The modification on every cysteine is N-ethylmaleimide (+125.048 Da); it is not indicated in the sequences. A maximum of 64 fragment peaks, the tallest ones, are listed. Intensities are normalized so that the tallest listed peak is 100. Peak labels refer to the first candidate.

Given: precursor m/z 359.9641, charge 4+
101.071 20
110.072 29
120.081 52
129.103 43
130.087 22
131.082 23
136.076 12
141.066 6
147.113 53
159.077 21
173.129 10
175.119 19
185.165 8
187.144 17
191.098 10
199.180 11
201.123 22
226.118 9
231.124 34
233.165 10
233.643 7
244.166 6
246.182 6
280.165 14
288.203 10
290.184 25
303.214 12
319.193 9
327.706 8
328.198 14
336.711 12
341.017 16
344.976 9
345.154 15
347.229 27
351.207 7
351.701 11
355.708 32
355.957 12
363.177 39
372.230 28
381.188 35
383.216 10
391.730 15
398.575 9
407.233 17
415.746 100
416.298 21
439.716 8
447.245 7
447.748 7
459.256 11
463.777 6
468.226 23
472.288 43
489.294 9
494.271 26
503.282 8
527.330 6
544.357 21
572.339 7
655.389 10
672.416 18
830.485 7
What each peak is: 147.11 -> y1; 303.21 -> y2; 416.30 -> y3; 544.36 -> y4; 672.42 -> y5; 336.71 -> y5++; 372.23 -> y6++; 830.49 -> y7; 415.75 -> y7++; 472.29 -> y8++; 398.58 -> y10+++; 381.19 -> b3; 191.10 -> b3++; 494.27 -> b4; 383.22 -> b7++; 447.25 -> b8++; 129.10 -> y1-H2O; 130.09 -> y1-NH3; 527.33 -> y4-NH3; 655.39 -> y5-NH3; 328.20 -> y5-NH3++; 407.23 -> y7-NH3++; 463.78 -> y8-NH3++; 226.12 -> b2-H2O; 363.18 -> b3-H2O; 355.71 -> precursor-NH3++++; 131.08 -> internal-SA-CO; 141.07 -> internal-SA-H2O; 159.08 -> internal-SA; 173.13 -> internal-LS-CO; 201.12 -> internal-LS; 101.07 -> imm(Q); 110.07 -> imm(H); 355.96 -> precursor-NH3++++ 13C; 447.75 -> b8++ 13C
Candidate sequences:
* DKHILSAQQLRK	0.99
Chemical formula: C62H109N21O18; Precursor mass error: +0.9 ppm; Share of listed intensity explained: 65%; Bond coverage: 10 of 11; Neutral mass: 1435.827 Da

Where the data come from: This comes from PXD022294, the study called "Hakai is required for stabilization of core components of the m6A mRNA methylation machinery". The sample was obtained from Drosophila melanogaster. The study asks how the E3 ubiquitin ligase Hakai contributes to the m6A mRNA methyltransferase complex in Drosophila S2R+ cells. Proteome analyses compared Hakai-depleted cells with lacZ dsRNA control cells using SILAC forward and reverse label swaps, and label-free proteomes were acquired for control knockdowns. Experimental condition: strain: S2R+; material: cells; genotype: control knockdown (lacZ dsRNA). Protease for the digest: trypsin. Spectra were acquired by HCD fragmentation; the instrument was Q Exactive Plus.